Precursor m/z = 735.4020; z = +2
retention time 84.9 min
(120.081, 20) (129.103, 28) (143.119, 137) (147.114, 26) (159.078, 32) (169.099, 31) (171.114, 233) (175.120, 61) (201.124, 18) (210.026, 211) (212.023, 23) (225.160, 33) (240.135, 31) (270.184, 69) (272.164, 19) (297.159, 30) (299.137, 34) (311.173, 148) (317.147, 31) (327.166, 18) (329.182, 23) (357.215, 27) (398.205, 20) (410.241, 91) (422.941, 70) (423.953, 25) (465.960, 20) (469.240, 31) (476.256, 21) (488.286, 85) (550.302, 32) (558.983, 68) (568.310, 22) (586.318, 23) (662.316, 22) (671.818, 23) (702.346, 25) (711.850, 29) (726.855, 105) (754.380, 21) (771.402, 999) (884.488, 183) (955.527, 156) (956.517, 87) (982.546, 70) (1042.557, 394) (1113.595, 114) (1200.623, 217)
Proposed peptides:
1. GIVSASAIPADELAR (very high)
PTMs: none; Molecular formula: C63H108N18O22; Mass error: +0.6 ppm; Matched intensity: 69%; Neutral mass: 1468.789 Da; Order taken from the database: G1-I2, P9-D11, E12-A14
Annotation: 143.119 (a2) | 159.078 (internal SA) | 169.099 (internal PA) | 171.114 (b2) | 175.120 (y1) | 270.184 (b3) | 272.164 (internal SAI) | 317.147 (internal SASA) | 357.215 (b4) | 410.241 (b5-H2O) | 488.286 (y4) | 568.310 (b7-H2O) | 586.318 (b7) | 754.380 (y7-NH3) | 771.402 (y7) | 884.488 (y8) | 955.527 (y9) | 1042.557 (y10) | 1113.595 (y11) | 1200.623 (y12)

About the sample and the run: The proteins were cleaved with trypsin. Instrument of acquisition: Q Exactive.